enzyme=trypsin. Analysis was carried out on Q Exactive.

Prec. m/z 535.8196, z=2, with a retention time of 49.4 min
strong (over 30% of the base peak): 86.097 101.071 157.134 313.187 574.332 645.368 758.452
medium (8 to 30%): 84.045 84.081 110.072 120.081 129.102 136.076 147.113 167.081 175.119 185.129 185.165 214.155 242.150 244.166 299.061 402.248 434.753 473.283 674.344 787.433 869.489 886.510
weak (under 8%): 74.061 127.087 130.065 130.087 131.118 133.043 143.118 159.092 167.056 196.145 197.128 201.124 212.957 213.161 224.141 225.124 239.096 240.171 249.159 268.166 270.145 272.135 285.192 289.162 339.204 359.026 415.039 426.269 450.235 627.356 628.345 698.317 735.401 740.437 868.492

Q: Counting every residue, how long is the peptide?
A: 10 residues long.

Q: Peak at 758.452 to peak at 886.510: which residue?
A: The spacing comes out at 128.058. That corresponds to glutamine (Q), residue mass 128.059.

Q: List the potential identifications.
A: ALQLATAINR (confidence 0.99)

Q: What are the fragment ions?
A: 74.061 (imm T), 84.045 (imm Q-NH3), 86.097 (imm L/I), 101.071 (imm Q), 157.134 (a2), 175.119 (y1), 185.129 (b2), 214.155 (internal-LQ-CO), 242.150 (internal-LQ), 272.135 (y2-NH3), 285.192 (a3), 289.162 (y2), 313.187 (b3), 402.248 (y3), 426.269 (b4), 434.753 (y8-H2O(2+)), 473.283 (y4), 574.332 (y5), 627.356 (y6-H2O), 628.345 (y6-NH3), 645.368 (y6), 740.437 (y7-H2O), 758.452 (y7), 868.492 (y8-H2O), 869.489 (y8-NH3), 886.510 (y8)

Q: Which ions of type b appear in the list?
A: b2, b3 and b4.

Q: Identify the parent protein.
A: N-alpha-acetyltransferase 15, NatA auxiliary subunit (DPMN_159697, A0A9D4IN35), residues 651 to 660.